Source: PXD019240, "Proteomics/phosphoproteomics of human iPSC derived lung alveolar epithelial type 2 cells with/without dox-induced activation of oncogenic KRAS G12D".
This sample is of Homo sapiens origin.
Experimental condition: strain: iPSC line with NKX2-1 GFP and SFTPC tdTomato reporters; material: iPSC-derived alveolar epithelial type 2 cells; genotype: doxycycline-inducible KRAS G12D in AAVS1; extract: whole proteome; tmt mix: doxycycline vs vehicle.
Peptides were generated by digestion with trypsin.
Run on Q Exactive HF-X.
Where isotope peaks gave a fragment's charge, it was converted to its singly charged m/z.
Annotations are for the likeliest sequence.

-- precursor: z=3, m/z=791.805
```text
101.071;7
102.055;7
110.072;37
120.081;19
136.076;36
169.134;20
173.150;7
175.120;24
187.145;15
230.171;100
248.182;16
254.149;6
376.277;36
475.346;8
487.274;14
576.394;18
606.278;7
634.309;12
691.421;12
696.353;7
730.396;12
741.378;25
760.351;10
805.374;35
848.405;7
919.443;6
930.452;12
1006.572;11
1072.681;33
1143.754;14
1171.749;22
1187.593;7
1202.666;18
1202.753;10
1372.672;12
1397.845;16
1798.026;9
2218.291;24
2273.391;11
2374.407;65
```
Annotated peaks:
* 376.277 = y(1) +K[TMT6plex]
* 475.346 = y(2) +V
* 576.394 = y(3) +T
* 691.421 = y(4) +D
* 1202.666 = y(8)
* 1072.681 = b(5)
* 1171.749 = b(6) +V
* 1397.845 = b(8) +PE
* 1798.026 = b(11) +WVD
* 1143.754 = a(6)
* 102.055 = immonium E
* 230.171 = whole tag
Candidate peptides:
- [TMT6plex]-SGK[Succinyl]LK[TMT6plex]VPEWVDTVK[TMT6plex] (85%)
PTMs: a TMT 6/10/11-plex tag on the N-terminus, succinylation on K3, a TMT 6/10/11-plex tag on K5 and a TMT 6/10/11-plex tag on K14 | Formula: C101[13C]12H184N21[15N]3O30 | Theoretical neutral mass: 2372.3924 Da | Explained intensity: 38% | Backbone bonds with an ion: 7 of 13 | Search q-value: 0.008 | Order not fixed by the main ion series: S1-K5, P7-E8, W9-V10